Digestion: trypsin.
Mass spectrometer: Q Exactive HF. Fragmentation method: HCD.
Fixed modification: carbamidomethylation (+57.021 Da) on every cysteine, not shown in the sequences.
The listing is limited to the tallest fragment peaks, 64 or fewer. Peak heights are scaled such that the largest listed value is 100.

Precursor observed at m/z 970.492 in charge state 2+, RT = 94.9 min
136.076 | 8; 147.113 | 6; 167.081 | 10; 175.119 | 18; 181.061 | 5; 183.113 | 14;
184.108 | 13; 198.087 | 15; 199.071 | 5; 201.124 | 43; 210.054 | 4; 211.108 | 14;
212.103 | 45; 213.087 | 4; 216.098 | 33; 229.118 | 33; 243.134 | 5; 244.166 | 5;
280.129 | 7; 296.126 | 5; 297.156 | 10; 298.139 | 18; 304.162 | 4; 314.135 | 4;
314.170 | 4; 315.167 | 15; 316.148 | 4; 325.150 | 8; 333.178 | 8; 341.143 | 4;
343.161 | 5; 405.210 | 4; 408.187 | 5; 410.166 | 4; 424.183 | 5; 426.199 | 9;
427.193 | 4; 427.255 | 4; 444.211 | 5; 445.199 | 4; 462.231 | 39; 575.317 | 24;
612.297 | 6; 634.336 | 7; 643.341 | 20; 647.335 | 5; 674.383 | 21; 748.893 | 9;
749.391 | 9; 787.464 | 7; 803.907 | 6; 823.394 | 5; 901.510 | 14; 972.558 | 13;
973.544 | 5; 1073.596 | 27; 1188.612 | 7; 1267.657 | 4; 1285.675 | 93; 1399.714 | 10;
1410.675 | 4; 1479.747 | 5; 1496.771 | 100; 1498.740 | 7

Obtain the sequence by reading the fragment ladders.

A neutral mass of 1938.969 Da follows from the precursor at m/z 970.492 with charge 2+.

y ladder as read from the C-terminus, with water plus a proton (19.018) as the base:
y1 175.119: +156.101 = R
y2 304.162: +129.043 = E
y3 405.210: +101.048 = T
y4 462.231: +57.021 = G
y5 575.317: +113.086 = L/I
y6 674.383: +99.066 = V
y7 787.464: +113.081 = L/I
y8 901.510: +114.046 = N
y10 1073.596: +172.086 = a gap that could be A + T
y11 1188.612: +115.016 = D
y12 1285.675: +97.063 = P
y13 1399.714: +114.039 = N
y14 1496.771: +97.057 = P
From the end of the y ladder to the whole peptide (MH+): 443.21 = a stretch that the mass alone does not identify

b ladder, starting at 1.007 for a proton, read from the N-terminus:
b2 229.118: +228.111 = a gap that could be D + L/I, or E + V, or M + P
b3 316.148: +87.030 = S
b4 444.211: +128.063 = Q

Sequence with mass gaps: [228.111]SQPNPD[172.086]NLVLGTER. Read L as L or I.

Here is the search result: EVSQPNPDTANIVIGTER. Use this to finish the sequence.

228.111 Da is EV, whose residues add up to 228.111.
172.086 Da is TA, whose residues add up to 172.085.
The peptide's calculated mass is 1938.965 Da.

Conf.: firm, 99%
Fragment assignments:
  175.119 y1
  184.108 int(PN-CO)
  198.087 int(SQ-H2O)
  201.124 a2
  211.108 b2-H2O
  212.103 int(PN)
  213.087 int(PD)
  216.098 int(SQ)
  229.118 b2
  296.126 int(PDT-H2O)
  297.156 int(VSQ-H2O)
  298.139 b3-H2O
  304.162 y2
  314.135 int(PDT)
  315.167 int(VSQ)
  316.148 b3
  405.210 y3
  424.183 int(PNPD)
  426.199 b4-H2O
  427.193 int(SQPN)
  444.211 b4
  445.199 y4-NH3
  462.231 y4
  575.317 y5
  612.297 int(PDTANI)
  634.336 y12-H2O^2
  643.341 y12^2
  674.383 y6
  748.893 y14^2
  749.391 y14^2+i
  787.464 y7
  803.907 y15-H2O^2
  901.510 y8
  1073.596 y10
  1188.612 y11
  1267.657 y12-H2O
  1285.675 y12
  1399.714 y13
  1479.747 y14-NH3
  1496.771 y14